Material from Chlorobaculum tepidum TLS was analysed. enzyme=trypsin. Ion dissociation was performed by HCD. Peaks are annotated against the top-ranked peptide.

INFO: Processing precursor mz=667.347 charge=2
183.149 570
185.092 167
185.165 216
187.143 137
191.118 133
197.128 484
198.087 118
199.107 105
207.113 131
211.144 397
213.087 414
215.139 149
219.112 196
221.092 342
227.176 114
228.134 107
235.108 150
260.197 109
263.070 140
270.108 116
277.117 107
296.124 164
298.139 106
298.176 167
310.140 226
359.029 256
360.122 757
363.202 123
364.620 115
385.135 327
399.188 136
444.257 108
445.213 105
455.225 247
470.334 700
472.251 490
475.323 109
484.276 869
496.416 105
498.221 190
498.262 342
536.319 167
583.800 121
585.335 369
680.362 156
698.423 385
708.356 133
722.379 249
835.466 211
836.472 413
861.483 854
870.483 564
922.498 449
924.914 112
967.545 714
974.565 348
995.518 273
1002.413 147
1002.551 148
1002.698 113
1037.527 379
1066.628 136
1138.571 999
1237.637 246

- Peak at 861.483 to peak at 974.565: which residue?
  Gap 113.082: leucine or isoleucine (L/I), residue mass 113.084.

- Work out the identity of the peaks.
  472.251: y4+
585.335: y5+
698.423: y6+
861.483: y7+
974.565: y8+
213.087: b2+
360.122: b3+
455.225: y4-NH3+
296.124: b3-CH4SO+
185.092: a2+
298.139: internal PAE

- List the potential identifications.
  PDM[+15.9949]IYLLPAER - 0.99

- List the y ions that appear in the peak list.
  y4, y5, y6, y7 and y8.

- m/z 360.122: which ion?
  For m/z 360.122, the assignment is b3+: the first 3 residues (PDM), charge 1+.

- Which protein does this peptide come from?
  Gamma-glutamyl phosphate reductase (proA, Q8KCE9), residues 172 to 182.